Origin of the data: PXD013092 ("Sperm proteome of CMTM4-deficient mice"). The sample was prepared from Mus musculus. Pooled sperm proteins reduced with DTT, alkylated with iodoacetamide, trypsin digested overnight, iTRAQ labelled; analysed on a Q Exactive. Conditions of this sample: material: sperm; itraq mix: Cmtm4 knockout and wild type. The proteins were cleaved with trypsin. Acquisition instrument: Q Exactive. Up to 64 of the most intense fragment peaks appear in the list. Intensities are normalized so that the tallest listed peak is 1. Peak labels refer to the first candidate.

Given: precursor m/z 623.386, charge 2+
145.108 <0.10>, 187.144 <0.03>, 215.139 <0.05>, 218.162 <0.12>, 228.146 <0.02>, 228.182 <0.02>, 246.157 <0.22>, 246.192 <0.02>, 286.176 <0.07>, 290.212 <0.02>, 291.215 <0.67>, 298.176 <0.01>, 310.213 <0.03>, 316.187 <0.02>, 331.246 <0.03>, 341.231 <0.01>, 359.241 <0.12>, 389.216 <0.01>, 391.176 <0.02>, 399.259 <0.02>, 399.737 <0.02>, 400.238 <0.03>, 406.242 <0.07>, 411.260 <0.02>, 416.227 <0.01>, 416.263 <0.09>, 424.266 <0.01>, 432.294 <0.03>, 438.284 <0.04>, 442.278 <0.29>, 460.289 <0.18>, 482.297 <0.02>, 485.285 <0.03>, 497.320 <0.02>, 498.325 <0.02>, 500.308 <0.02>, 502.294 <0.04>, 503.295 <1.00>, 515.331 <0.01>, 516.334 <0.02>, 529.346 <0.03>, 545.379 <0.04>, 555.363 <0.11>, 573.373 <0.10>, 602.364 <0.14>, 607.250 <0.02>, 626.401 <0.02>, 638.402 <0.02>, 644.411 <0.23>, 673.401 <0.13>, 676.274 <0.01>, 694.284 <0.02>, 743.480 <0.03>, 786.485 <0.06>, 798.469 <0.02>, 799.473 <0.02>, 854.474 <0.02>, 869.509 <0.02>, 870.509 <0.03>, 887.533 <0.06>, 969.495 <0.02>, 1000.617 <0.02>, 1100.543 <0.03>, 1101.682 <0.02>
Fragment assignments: 145.108 cleaved tag; 187.144 internal IT-28; 215.139 internal IT; 218.162 a_1; 246.157 b_1; 286.176 internal TIA; 291.215 y_1; 331.246 a_2; 341.231 b_2-18; 359.241 b_2; 389.216 y_2-17; 399.259 internal ITIA; 406.242 y_2; 432.294 a_3; 442.278 b_3-18; 460.289 b_3; 485.285 y_3-18; 503.295 y_3; 545.379 a_4; 555.363 b_4-18; 573.373 b_4; 602.364 y_4; 626.401 b_5-18; 644.411 b_5; 673.401 y_5; 743.480 b_6; 786.485 y_6; 870.509 y_7-17; 887.533 y_7; 1000.617 y_8
Proposed sequence: [iTRAQ4plex]-TITIAVPDK[iTRAQ4plex]
Probability: 99%
Other contenders: none
PTMs: an iTRAQ 4-plex tag on the N-terminus and an iTRAQ 4-plex tag on K9; Chemical formula: C51[13C]6H100N12[15N]2O16; Bonds covered: 8 of 8; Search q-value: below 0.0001